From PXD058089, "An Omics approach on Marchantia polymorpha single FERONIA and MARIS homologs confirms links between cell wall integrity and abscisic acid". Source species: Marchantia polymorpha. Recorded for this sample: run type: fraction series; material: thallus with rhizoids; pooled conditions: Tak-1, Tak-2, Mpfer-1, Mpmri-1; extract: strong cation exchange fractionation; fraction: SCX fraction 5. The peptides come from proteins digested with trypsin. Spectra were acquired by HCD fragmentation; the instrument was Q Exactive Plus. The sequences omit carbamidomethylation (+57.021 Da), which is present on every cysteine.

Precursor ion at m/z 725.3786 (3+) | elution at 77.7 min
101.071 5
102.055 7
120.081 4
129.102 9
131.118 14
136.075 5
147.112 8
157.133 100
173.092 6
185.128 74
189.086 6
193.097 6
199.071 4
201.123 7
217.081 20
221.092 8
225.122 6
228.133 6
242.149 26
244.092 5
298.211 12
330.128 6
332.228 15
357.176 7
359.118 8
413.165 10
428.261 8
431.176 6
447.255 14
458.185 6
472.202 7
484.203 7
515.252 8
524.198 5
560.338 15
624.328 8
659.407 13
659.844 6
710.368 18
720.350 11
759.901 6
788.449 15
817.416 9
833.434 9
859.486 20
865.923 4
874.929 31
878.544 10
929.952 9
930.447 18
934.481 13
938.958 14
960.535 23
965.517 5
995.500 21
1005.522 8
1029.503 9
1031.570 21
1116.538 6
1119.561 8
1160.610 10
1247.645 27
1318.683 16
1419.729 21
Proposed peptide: AILQDDVTASEATAEVIDGKK
Assignment confidence: secure, 99%
PTMs: none
Elemental formula: C92H156N24O36
Calculated mass: 2173.1114 Da
Precursor mass error: +1.2 ppm
Intensity explained: 81%
Protein's organism: Marchantia polymorpha
Neutral mass: 2173.114 Da
Order taken from the database: A1-I2, G19-K20
Peak annotations: {"Q immonium": 101.071, "E immonium": 102.055, "y1-H2O": 129.102, "y1": 147.112, "a2": 157.133, "TA internal": 173.092, "b2": 185.128, "SE-CO internal": 189.086, "SE-H2O internal": 199.071, "VT internal": 201.123, "SE internal": 217.081, "LQ internal": 242.149, "QD internal": 244.092, "b3": 298.211, "DDV internal": 330.128, "y3": 332.228, "LQD internal": 357.176, "QDD internal": 359.118, "DDVT internal": 431.176, "y4": 447.255, "QDDV internal": 458.185, "LQDD internal": 472.202, "y5": 560.338, "y12++": 624.328, "y6": 659.407, "y13++": 659.844, "y14++": 710.368, "y15++": 759.901, "y7": 788.449, "y16++": 817.416, "y8": 859.486, "y17-H2O++": 865.923, "y17++": 874.929, "y18-H2O++": 929.952, "y18-NH3++": 930.447, "y18++": 938.958, "y9": 960.535, "y19++": 995.500, "y10": 1031.570, "y11": 1160.610, "y12": 1247.645, "y13": 1318.683, "y14": 1419.729}